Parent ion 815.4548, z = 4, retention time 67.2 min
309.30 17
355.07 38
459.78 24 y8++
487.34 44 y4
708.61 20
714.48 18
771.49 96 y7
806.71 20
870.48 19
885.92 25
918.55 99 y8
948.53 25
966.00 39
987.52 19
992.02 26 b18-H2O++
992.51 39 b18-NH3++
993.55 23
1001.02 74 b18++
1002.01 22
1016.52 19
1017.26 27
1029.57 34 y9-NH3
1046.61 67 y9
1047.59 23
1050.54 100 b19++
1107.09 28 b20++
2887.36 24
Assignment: VLGFSHEEIISMLRMVSAVLQFGNIALKR (0.60)
Neutral mass: 3257.790 Da

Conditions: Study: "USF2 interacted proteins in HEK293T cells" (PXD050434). Taxonomy: Homo sapiens. The sample: strain: HEK293T; material: cells; genotype: overexpression of GFP-USF2; treatment: GFP-Trap pull-down (bait GFP-USF2); extract: GFP-Trap eluate. The proteins were cleaved with trypsin. Fragmentation: HCD; instrument: Orbitrap Exploris 240.